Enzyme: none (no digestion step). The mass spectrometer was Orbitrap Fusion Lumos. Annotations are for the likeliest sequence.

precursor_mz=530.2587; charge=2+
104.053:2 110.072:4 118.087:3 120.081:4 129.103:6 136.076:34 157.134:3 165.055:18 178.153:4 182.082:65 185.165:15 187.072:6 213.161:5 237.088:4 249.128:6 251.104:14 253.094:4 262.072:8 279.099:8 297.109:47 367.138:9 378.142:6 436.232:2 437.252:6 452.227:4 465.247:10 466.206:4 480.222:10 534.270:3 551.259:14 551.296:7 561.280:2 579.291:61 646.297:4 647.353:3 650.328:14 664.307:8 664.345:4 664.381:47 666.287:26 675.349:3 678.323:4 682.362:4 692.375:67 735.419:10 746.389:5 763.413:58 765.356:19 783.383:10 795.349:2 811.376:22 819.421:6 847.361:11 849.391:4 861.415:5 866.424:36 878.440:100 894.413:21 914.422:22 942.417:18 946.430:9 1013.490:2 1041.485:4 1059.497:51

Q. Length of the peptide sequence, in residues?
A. 9 amino acid residues.

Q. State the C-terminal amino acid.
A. Tyrosine (Y)

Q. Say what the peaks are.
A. 182.082 is y1, 297.109 is y2, 847.361 is y7, 946.430 is y8, 213.161 is b2, 465.247 is b4, 579.291 is b5, 692.375 is b6, 763.413 is b7, 878.440 is b8, 279.099 is y2-H2O, 561.280 is b5-H2O, 675.349 is b6-NH3, 746.389 is b7-NH3, 861.415 is b8-NH3, 185.165 is a2, 437.252 is a4, 551.296 is a5, 664.381 is a6, 735.419 is a7, 187.072 is int(AD), 253.094 is int(DH), 367.138 is int(DHN), 436.232 is int(HNIA), 466.206 is int(VDHN), 480.222 is int(DHNI), 110.072 is immonium H, 136.076 is immonium Y

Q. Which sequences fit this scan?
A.
1. IVDHNIADY (99%)

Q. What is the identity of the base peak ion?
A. m/z 878.440 represents b8, namely the first 8 residues (IVDHNIAD), charge 1+.

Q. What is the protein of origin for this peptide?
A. Pre-mRNA-processing-splicing factor 8 (PRPF8, Q6P2Q9), residues 1000 to 1008.

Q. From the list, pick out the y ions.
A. y1, y2, y7 and y8.

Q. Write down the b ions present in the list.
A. b2, b4, b5, b6, b7 and b8.